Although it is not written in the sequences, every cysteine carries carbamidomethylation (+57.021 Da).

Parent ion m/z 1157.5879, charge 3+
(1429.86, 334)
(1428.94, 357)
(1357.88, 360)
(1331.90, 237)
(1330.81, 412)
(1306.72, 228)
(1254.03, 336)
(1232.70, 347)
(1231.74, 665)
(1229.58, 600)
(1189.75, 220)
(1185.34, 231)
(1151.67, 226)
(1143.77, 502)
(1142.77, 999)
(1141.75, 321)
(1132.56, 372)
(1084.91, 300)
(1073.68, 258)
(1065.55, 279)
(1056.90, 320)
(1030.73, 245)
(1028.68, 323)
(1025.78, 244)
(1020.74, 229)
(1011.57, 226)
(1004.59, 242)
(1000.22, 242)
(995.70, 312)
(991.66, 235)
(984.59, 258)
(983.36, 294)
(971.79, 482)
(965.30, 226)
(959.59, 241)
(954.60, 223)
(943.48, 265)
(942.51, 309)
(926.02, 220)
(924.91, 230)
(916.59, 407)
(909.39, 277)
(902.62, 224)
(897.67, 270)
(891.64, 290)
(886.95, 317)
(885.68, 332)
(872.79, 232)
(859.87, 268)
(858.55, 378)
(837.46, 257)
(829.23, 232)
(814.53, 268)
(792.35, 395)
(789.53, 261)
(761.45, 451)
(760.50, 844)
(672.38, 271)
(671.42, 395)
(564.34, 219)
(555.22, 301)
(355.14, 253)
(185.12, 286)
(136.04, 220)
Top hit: MTPQEAEALGIPYSTVLQIAQSPEGVPVSGSASR
Reliability: very likely, 90%
Runners-up: none found
Elemental formula: C150H244N40O52S; Precursor error: +0.6 ppm; Bond coverage: 9 of 33; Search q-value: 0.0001; From protein: Uncharacterized protein (TGME49_243200, A0A125YT41); Order not shown by the fragments: M1-A8, L9-G10, P12-I19, Q21-S22, P23-E24, G25-V26, P27-V28, S29-R34
Assigned peaks:
y6	564.34
y8	760.50
y8 M+1	761.45
b8	858.55
y10	916.59
b9-NH3	954.60
y20-H2O 2+	983.36
b10-NH3	1011.57
b10	1028.68
b11	1141.75
y12	1142.77
y12 M+1	1143.77
y14	1357.88
y15	1428.94
y15 M+1	1429.86

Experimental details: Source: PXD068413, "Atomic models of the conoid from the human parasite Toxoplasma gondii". Sample origin: Toxoplasma gondii. The protease used was trypsin. Spectrometer: Orbitrap Eclipse. MS2 resolution: low (0.5 m/z tolerance).